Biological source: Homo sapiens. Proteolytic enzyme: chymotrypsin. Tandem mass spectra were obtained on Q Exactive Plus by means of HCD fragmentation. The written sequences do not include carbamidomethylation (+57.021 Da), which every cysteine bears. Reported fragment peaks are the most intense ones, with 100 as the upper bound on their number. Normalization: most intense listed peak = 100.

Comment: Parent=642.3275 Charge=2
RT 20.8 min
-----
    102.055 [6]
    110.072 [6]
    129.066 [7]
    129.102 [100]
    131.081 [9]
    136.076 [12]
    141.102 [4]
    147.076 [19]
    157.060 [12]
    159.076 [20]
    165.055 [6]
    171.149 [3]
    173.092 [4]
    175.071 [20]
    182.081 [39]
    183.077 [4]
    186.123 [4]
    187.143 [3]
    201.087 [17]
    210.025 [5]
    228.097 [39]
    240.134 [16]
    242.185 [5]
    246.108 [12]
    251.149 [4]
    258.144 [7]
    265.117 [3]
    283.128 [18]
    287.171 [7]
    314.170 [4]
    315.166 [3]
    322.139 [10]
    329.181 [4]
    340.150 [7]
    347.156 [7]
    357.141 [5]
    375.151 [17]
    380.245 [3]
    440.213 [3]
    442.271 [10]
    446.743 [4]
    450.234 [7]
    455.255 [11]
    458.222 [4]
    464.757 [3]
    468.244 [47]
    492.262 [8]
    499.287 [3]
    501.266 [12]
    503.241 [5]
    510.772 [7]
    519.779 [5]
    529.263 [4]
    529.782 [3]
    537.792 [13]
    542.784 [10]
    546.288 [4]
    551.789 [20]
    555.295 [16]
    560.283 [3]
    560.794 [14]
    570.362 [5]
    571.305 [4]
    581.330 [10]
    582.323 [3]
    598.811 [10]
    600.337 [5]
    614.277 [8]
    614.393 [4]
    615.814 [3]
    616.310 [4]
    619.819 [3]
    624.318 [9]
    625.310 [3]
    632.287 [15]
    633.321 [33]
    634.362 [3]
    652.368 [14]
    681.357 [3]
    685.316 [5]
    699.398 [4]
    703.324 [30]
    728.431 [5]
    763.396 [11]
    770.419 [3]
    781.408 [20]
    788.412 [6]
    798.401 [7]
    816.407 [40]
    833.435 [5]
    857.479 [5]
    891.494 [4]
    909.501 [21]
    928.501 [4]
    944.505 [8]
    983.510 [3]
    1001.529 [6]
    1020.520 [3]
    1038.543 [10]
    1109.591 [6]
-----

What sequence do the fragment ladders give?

The precursor m/z of 642.3275 at charge 2+ translates to a neutral mass of 1282.640 Da.

y ions in order from the C-terminus, measured from water plus a proton (19.018):
y1 182.081: +163.063 = Y
y2 283.128: +101.047 = T
y3 340.150: +57.022 = G
y4 468.244: +128.094 = K
y5 581.330: +113.086 = L/I
y6 652.368: +71.038 = A
y7 781.408: +129.040 = E
y8 909.501: +128.093 = K
y9 1038.543: +129.042 = E
y10 1109.591: +71.048 = A
Whole peptide (MH+) minus the last y ion: 174.06 = a mass that would fit S + S

For the b series, read from the N-terminus and start from a proton (1.007):
b2 175.071: +174.064 = a mass that would fit S + S
b3 246.108: +71.037 = A
b4 375.151: +129.043 = E
b5 503.241: +128.090 = K
b6 632.287: +129.046 = E
b7 703.324: +71.037 = A
b8 816.407: +113.083 = L/I
b9 944.505: +128.098 = K
b10 1001.529: +57.024 = G
Mass difference, last b ion to MH+ minus H2O: 264.11 = tentatively T + Y, order unknown

Together the steps give [gap 174.064]AEKEALKGTY, with each open stretch written as its mass. I and L are not distinguished.

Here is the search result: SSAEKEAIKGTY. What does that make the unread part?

174.064 = SS (calculated 174.064)
Peptide mass: 1282.640 Da (calculated).

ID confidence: 0.99
Fragment ions: 182.081 = y1; 283.128 = y2; 340.150 = y3; 468.244 = y4; 581.330 = y5; 652.368 = y6; 781.408 = y7; 909.501 = y8; 455.255 = y8++; 1038.543 = y9; 519.779 = y9++; 1109.591 = y10; 555.295 = y10++; 598.811 = y11++; 175.071 = b2; 246.108 = b3; 375.151 = b4; 503.241 = b5; 632.287 = b6; 703.324 = b7; 816.407 = b8; 944.505 = b9; 1001.529 = b10; 501.266 = b10++; 551.789 = b11++; 265.117 = y2-H2O; 322.139 = y3-H2O; 450.234 = y4-H2O; 763.396 = y7-H2O; 891.494 = y8-H2O; 446.743 = y8-NH3++; 510.772 = y9-H2O++; 546.288 = y10-H2O++; 157.060 = b2-H2O; 228.097 = b3-H2O; 357.141 = b4-H2O; 614.277 = b6-H2O; 685.316 = b7-H2O; 798.401 = b8-H2O; 983.510 = b10-H2O; 492.262 = b10-H2O++; 542.784 = b11-H2O++; 147.076 = a2; 347.156 = a4; 788.412 = a8; 633.321 = prec-H2O++; 131.081 = internal-SA-CO; 159.076 = internal-SA; 173.092 = internal-AE-CO; 183.077 = internal-AE-H2O; 186.123 = internal-KG; 201.087 = internal-AE; 240.134 = internal-EK-H2O; 242.185 = internal-IK; 258.144 = internal-EK; 287.171 = internal-KGT; 314.170 = internal-EAI; 329.181 = internal-AEK; 458.222 = internal-AEKE; 102.055 = imm. E; 136.076 = imm. Y